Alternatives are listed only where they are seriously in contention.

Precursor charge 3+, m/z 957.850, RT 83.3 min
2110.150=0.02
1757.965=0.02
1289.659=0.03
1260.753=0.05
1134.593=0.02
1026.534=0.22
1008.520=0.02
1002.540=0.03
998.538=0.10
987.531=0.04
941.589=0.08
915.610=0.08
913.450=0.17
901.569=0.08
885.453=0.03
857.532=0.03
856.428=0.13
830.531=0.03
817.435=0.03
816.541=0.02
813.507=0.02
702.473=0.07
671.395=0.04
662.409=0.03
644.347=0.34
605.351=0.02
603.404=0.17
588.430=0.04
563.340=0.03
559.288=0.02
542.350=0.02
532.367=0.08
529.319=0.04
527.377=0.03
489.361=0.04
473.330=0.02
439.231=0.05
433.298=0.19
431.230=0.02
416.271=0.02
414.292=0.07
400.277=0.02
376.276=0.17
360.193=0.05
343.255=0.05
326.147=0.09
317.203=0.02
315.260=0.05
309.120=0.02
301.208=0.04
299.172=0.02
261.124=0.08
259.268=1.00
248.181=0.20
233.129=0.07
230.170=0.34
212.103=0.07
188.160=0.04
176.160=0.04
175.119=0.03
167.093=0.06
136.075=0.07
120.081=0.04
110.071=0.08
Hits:
- [TMT6plex]-IGEDPN[Deamidated]GIPNNLM[Oxidation]PYVAQVAVGK[TMT6plex] (prob. 0.98)
PTMs: a TMT 6/10/11-plex tag on the N-terminus, deamidation on N6, oxidation on M13 and a TMT 6/10/11-plex tag on K23
Monoisotopic mass: 2870.5254 Da
Explained intensity: 52%
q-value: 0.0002
Source protein: UDP-glucose 4-epimerase (galE, P55180)
Protein positions: 188-210
Protein's organism: Bacillus subtilis
Neutral mass: 2870.528 Da
Residues whose order the peaks leave open: P5-N6, P9-M13, P14-V16
Interpreted peaks:
immonium Y	136.075
intact tag	230.170
VAQ internal	299.172
a1	315.260
PNN internal	326.147
b1	343.255
PYV internal	360.193
y1	376.276
b2	400.277
y2-NH3	416.271
PYVA internal	431.230
y2	433.298
IPNN internal	439.231
b3	529.319
y3	532.367
PYVAQ internal	559.288
y4	603.404
b4	644.347
y5	702.473
y6-NH3	813.507
y6	830.531
b6	856.428
a7	885.453
y7	901.569
b7	913.450
a8	998.538
b8-H2O	1008.520
b8	1026.534
y10	1260.753

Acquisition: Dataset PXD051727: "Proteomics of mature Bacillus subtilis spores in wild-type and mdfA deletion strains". The sample under study is from Bacillus subtilis PY79. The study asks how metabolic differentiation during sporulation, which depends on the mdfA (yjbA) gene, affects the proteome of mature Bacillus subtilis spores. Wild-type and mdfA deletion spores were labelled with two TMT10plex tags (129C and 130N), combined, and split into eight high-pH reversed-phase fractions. Experimental condition: strain: PY79; material: mature spores; extract: high pH reversed-phase peptide fraction; fraction: 4. Cleaved with trypsin. Tandem mass spectra were obtained on Orbitrap Fusion.